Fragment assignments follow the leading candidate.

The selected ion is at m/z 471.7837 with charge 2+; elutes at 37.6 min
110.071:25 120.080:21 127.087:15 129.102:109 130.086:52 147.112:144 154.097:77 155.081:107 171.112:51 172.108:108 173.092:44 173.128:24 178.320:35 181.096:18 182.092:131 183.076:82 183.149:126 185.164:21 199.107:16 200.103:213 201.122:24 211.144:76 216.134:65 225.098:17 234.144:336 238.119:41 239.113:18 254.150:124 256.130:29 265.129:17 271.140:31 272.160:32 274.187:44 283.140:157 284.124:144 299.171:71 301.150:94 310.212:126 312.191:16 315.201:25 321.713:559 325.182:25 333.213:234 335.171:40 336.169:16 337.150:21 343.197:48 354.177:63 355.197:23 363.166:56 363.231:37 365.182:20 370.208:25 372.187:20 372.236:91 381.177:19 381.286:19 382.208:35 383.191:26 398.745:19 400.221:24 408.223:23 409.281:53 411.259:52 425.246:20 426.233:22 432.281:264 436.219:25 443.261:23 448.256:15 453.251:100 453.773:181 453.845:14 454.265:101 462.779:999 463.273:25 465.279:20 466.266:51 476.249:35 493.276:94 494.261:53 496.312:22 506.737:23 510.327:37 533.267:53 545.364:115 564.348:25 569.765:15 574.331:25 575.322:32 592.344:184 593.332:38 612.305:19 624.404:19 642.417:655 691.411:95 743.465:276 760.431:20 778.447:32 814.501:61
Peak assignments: 147.112 y1 +K, 234.144 y2 +S, 333.213 y3 +V, 432.281 y4 +V, 545.364 y5 +I, 642.417 y6 +P, 321.713 y6++, 743.465 y7 +T, 372.236 y7++, 814.501 y8 +A, 200.103 b2 +QA, 301.150 b3 +T, 129.102 y1-H2O, 130.086 y1-NH3, 216.134 y2-H2O, 315.201 y3-H2O, 624.404 y6-H2O, 363.231 y7-H2O++, 398.745 y8-H2O++, 182.092 b2-H2O, 183.076 b2-NH3, 283.140 b3-H2O, 284.124 b3-NH3, 381.177 b4-NH3, 493.276 b5-H2O, 494.261 b5-NH3, 592.344 b6-H2O, 593.332 b6-NH3, 691.411 b7-H2O, 778.447 b8-H2O, 172.108 a2, 462.779 parent-H2O++, 463.273 parent-NH3++, 155.081 int(AT-H2O), 171.112 int(TP-CO), 173.092 int(AT), 181.096 int(TP-H2O), 183.149 int(PI-CO), 199.107 int(TP), 211.144 int(PI), 310.212 int(PIV), 312.191 int(TPI), 409.281 int(PIVV), 411.259 int(TPIV), 496.312 int(PIVVS)
Candidates, best first:
- QATPIVVSK: almost certain, 99%
Modifications: none; Explained intensity: 76%; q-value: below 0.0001; Peptide ends: one end was not made by the enzyme

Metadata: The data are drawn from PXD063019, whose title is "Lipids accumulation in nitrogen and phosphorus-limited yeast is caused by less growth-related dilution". The study's record names Yarrowia lipolytica and Rhodotorula toruloides. The sample: strain: IFO0880; material: cells; method: label-free data-dependent acquisition, Orbitrap Fusion Lumos. Digest: trypsin. For these spectra the fragmentation method was HCD.